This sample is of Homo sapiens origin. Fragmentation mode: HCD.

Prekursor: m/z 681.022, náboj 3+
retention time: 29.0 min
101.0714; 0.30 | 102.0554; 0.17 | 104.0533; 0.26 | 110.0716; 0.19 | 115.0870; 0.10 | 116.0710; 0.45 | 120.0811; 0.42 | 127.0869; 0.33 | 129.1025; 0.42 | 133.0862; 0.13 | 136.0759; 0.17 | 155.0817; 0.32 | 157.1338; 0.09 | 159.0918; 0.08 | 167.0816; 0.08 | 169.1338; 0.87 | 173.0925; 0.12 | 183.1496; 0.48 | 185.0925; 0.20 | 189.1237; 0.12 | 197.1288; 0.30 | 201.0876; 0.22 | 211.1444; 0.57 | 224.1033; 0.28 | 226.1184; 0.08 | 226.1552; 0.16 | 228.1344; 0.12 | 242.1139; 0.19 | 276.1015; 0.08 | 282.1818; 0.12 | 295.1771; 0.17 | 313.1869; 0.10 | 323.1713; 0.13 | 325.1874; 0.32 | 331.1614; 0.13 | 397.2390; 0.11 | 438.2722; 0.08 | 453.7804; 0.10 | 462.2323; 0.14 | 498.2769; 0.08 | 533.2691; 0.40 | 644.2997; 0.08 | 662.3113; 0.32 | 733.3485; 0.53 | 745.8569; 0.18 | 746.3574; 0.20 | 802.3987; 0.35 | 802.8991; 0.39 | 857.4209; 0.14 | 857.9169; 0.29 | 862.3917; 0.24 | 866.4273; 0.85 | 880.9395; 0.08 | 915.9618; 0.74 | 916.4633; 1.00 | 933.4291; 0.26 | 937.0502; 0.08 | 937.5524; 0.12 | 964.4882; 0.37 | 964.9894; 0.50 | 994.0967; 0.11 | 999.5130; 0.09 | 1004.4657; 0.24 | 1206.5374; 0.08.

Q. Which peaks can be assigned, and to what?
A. y17++ isotope 916.46, int. PV-CO 169.13, y16++ 866.43, y17++ 915.96, b2 211.14, y7 733.35, y18++ isotope 964.99, a2 183.15, y5 533.27, y15++ isotope 802.90, y18++ 964.49, y15++ 802.40, y6 662.31, int. PVQ 325.19, int. PV 197.13, immonium Q 101.07, y16-NH3++ 857.92, y9 933.43, immonium M 104.05, y8 862.39, y10 1004.47, y2-H2O 201.09, y14++ isotope 746.36, y14++ 745.86, immonium E 102.06, y4 462.23, y16-H2O++ 857.42, int. VQ 228.13, b8++ 453.78, y12 1206.54, b4 438.27, y6-H2O 644.30

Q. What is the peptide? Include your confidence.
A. LPVQLQRAMAAEAEASREA
Posterior probability: 0.99

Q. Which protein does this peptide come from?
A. Stomatin (STOM, P27105), residues 199 to 217.